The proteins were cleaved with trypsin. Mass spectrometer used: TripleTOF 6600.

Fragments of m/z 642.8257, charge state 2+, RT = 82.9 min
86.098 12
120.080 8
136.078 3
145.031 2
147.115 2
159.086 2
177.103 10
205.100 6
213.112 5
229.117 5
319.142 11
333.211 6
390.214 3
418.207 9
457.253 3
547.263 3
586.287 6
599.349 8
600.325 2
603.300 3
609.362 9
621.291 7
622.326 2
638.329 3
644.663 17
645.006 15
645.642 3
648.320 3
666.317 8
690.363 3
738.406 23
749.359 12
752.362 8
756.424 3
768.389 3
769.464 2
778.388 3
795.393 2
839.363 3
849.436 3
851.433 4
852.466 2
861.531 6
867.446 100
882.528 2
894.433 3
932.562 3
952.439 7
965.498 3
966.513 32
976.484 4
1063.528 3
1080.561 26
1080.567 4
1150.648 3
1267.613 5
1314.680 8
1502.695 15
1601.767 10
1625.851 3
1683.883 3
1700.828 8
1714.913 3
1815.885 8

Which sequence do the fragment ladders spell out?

The uncharged mass of the precursor at m/z 642.8257 (2+) is 1283.637 Da.

y series (read from the C-terminus; start 19.018, water plus a proton):
y1 147.115: +128.097 = K
y 333.211: +186.096 = maybe W, or S + V; order not shown
y 609.362: +276.151 = maybe L/I + Y; order not shown
y 738.406: +129.044 = E
y 867.446: +129.040 = E
y 966.513: +99.067 = V
y 1080.561: +114.048 = N
Remainder from the last y ion to MH+: 204.08 = maybe F + G; order not shown

b ladder (N-terminus first), start = proton (1.007):
b2 205.100: +204.093 = maybe F + G; order not shown
b3 319.142: +114.042 = N
b4 418.207: +99.065 = V
b 839.363: +421.156 = an unassigned stretch
b 952.439: +113.076 = L/I
From the final b ion to the whole peptide (MH+ minus water): 314.19 = an unassigned stretch

From b 839.363, y 609.362 and the neutral mass: 163.07 = Y

Combined: {204.093}NVEEYL{186.096}K. These steps give only the mass of each gap. Any L could be I.

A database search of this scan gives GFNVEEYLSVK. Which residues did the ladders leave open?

GF weighs 204.090, for the gap of 204.093.
SV weighs 186.100, for the gap of 186.096.
The whole peptide comes to 1283.640 Da, against 1283.637 measured.

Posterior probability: 99%
Identified fragments: 86.098 [Imm-L/I]; 120.080 [Imm-F]; 136.078 [Imm-Y]; 147.115 [y1+]; 177.103 [a2+]; 205.100 [b2+]; 229.117 [internal VE]; 319.142 [b3+]; 333.211 [y3+]; 390.214 [a4+]; 418.207 [b4+]; 609.362 [y5+]; 738.406 [y6+]; 839.363 [b7+]; 849.436 [y7-H2O+]; 867.446 [y7+]; 952.439 [b8+]; 966.513 [y8+]; 1063.528 [y9-NH3+]; 1080.561 [y9+]